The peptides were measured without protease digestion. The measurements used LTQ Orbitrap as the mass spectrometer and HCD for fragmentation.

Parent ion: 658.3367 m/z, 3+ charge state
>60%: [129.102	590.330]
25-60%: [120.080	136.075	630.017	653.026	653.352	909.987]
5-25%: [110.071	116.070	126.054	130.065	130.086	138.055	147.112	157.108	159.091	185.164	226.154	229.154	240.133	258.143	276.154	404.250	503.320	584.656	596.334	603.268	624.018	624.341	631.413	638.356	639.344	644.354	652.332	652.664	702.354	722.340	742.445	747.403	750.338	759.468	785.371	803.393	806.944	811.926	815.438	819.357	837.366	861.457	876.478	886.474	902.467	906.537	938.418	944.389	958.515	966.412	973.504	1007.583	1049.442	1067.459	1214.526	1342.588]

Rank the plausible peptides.
  MREWFSETFQKVKEK	0.99

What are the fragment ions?
120.08 -> imm(F), 129.10 -> y1-H2O, 130.09 -> y1-NH3, 147.11 -> y1, 159.09 -> imm(W), 258.14 -> y2-H2O, 276.15 -> y2, 404.25 -> y3, 503.32 -> y4, 603.27 -> b4, 631.41 -> y5, 652.33 -> p-H2O(3+), 652.66 -> p-NH3(3+), 722.34 -> a5, 742.45 -> y6-NH3, 750.34 -> b5, 759.47 -> y6, 785.37 -> b12(2+), 819.36 -> b6-H2O, 837.37 -> b6, 906.54 -> y7, 938.42 -> a7, 966.41 -> b7, 1007.58 -> y8, 1049.44 -> b8-H2O, 1067.46 -> b8, 1214.53 -> b9, 1342.59 -> b10